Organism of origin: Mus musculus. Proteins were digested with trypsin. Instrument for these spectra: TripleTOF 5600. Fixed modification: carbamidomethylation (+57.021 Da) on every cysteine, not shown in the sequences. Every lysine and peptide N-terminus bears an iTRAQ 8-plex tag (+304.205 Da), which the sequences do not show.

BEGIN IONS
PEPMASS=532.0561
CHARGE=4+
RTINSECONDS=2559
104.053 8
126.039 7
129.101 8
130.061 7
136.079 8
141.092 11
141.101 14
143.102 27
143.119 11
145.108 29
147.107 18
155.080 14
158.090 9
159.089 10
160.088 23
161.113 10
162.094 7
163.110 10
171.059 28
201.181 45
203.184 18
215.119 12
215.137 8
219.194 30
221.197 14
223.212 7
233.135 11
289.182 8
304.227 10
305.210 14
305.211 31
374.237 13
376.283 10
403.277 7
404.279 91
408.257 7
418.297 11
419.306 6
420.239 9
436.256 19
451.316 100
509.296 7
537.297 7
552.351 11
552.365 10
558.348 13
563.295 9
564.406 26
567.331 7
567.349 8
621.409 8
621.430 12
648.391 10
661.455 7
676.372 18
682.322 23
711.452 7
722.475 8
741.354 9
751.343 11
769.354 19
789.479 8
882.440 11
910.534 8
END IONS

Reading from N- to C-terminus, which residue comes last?
Residue: lysine (K).

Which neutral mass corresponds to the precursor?
2124.195 Da, the result of (m/z minus 1.00728) times 4.

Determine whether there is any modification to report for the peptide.
No modifications to list.

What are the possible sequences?
1. VPGISSIEQGMTGLK - 0.99

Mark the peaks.
Imm-M at 104.05 | tag ion at 305.21 | a1 at 376.28 | b1 at 404.28 | y1 at 451.32 | b3 at 558.35 | y2 at 564.41 | y3 at 621.43 | y4 at 722.48 | y6 at 910.53

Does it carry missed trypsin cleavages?
Missed cleavages: none.

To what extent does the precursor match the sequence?
The mass error is -5.7 ppm, as the calculated m/z is 532.0591.

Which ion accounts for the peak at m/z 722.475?
You are looking at y4 at m/z 722.475, which corresponds to the last 4 residues (TGLK), charge 1+.